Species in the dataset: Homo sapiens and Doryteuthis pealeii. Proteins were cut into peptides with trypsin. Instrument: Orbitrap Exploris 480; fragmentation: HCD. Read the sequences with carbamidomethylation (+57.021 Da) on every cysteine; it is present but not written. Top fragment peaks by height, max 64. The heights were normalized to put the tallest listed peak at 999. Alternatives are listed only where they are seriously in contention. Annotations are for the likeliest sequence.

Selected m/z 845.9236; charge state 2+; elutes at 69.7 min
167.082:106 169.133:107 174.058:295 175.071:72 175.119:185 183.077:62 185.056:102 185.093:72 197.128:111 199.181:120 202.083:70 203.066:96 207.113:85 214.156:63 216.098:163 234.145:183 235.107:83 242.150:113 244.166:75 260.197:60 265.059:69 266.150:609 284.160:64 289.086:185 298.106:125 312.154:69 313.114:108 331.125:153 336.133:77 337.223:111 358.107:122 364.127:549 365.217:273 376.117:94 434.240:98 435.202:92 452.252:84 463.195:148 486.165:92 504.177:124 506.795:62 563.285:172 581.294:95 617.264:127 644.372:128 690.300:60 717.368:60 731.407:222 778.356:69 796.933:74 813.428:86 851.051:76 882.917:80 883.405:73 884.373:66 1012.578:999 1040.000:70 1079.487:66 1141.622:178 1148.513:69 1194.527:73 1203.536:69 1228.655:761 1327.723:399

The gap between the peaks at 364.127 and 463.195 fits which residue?
Delta = 99.068; match: valine (V) (residue mass 99.068).

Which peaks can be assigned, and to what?
mz,ion
167.082,b2-H3PO4
169.133,internal PV-CO
175.071,internal SS
175.119,y1
185.093,internal SP
197.128,internal PV
265.059,b2
266.150,b3-H3PO4
284.160,internal SPV
336.133,a3
364.127,b3
365.217,b4-H3PO4
435.202,a4
452.252,b5-H3PO4
463.195,b4
506.795,y10^2
581.294,b6-H3PO4
644.372,y6
731.407,y7
796.933,p-H3PO4^2
1012.578,y10
1141.622,y11
1228.655,y12
1327.723,y13

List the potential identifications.
S[+79.9663]PVVSEPAISPVSSVR (very high)

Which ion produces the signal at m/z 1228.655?
That's y12 at m/z 1228.655, in other words the last 12 residues (SEPAISPVSSVR), charge 1+.

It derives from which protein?
Neurofilament protein (NF220, Q25388, Doryteuthis pealeii), residues 689 to 704.

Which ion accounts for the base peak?
The ion observed at m/z 1012.578 is y10. It represents the last 10 residues (PAISPVSSVR), charge 1+.